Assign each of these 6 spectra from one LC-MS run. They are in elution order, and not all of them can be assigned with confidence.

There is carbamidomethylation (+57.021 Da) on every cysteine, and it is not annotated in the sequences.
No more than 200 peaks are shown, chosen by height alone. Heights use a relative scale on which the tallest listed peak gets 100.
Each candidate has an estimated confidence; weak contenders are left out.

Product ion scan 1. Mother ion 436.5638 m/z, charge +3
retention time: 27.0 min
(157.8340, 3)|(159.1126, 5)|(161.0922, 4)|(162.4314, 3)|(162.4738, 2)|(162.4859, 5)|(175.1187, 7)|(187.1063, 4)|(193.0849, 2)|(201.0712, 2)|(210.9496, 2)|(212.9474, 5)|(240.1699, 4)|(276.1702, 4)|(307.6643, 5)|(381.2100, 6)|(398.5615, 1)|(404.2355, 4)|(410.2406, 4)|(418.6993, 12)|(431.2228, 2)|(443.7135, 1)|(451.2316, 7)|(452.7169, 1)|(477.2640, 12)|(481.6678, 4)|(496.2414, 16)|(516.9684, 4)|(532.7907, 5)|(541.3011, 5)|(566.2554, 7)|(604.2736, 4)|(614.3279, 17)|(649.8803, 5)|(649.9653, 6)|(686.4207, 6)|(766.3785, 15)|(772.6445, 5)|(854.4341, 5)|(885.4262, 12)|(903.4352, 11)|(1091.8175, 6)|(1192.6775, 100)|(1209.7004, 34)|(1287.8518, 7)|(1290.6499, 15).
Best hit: unidentified

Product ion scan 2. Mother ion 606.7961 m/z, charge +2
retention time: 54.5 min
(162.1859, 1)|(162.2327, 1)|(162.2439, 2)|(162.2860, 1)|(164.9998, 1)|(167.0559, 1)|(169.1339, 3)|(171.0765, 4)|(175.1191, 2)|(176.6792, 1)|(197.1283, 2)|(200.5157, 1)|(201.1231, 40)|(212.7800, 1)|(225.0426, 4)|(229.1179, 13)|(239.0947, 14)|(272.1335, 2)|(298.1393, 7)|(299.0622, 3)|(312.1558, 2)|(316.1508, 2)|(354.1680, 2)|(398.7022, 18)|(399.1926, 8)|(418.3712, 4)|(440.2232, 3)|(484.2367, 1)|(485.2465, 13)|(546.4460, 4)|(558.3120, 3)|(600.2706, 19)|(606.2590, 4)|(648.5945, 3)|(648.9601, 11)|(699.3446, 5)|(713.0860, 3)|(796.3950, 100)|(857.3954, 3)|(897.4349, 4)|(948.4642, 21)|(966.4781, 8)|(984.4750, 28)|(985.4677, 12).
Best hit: no peptide assigned

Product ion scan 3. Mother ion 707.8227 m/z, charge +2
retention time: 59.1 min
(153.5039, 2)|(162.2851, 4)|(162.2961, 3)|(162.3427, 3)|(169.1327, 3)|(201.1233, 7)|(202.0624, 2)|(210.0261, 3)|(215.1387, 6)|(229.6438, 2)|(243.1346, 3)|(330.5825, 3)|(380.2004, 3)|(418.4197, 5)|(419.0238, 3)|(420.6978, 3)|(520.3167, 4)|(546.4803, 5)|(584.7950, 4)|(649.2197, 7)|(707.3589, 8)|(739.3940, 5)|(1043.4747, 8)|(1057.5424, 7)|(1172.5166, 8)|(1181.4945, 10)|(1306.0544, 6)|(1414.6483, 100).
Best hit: no reliable match

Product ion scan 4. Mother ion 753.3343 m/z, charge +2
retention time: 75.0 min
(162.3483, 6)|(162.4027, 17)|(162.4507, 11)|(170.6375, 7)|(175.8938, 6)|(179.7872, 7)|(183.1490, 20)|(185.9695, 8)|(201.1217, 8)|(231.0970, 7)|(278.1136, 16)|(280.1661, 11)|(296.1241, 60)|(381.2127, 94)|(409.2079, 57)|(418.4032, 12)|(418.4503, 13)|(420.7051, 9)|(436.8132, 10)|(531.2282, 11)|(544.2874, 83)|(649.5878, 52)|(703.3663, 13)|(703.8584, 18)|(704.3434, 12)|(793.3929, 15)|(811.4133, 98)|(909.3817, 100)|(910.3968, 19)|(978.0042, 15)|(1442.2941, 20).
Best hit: (-17.03)-QSPISTPTS(+79.97)PGNTR
ID confidence: 70%
Also possible: (-17.03)-QSPISTPT(+79.97)SPGNTR (confidence 5%)
Too few site-determining ions to place the modification firmly.
Fragment assignments (top candidate): 201.1217 internal IS, 278.1136 b3-H2O, 296.1241 b3, 381.2127 a4, 409.2079 b4, 544.2874 y5, 704.3434 p-H3PO4 2+, 811.4133 y8-H3PO4, 909.3817 y8

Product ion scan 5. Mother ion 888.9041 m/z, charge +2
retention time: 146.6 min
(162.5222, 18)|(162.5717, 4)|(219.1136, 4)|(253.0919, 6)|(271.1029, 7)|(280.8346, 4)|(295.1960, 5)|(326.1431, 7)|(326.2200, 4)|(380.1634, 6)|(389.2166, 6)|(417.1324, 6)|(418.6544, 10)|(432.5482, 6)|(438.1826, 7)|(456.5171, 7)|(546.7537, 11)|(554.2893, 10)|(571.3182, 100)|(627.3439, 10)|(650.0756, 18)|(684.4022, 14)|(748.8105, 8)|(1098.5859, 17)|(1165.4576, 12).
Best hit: NSS(+79.97)YFVEWIPNNVK
ID confidence: 45%
Also possible: NS(+79.97)SYFVEWIPNNVK (confidence 35%); NSSY(+79.97)FVEWIPNNVK (confidence 10%)
Too few site-determining ions to place the modification firmly.
Fragment assignments (top candidate): 271.1029 b3-H3PO4, 326.1431 internal PNN, 554.2893 y5-NH3, 571.3182 y5, 684.4022 y6, 1098.5859 y9

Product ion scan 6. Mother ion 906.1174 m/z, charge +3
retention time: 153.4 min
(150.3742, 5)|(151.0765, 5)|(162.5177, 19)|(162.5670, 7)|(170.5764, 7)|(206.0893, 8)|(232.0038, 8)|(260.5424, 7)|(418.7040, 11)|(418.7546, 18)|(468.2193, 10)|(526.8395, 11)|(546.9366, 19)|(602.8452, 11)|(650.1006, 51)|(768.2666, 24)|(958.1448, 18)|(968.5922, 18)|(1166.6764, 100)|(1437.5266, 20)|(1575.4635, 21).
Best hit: unidentified

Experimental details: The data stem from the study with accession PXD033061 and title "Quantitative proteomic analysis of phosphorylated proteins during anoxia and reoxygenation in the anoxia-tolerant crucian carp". Organism(s): Carassius carassius. The study asks how protein phosphorylation in the brain and liver of the anoxia-tolerant crucian carp changes during anoxia and reoxygenation. Fish were kept 5 days in normoxia, 5 days in anoxia, or 5 days in anoxia followed by 1 day of reoxygenation, and phosphopeptides were quantified label-free. This deposit holds only brain runs. Experimental condition: material: brain; extract: phosphopeptides (TiO2 enrichment). The proteins had been digested by trypsin. For these measurements the instrument was Q Exactive.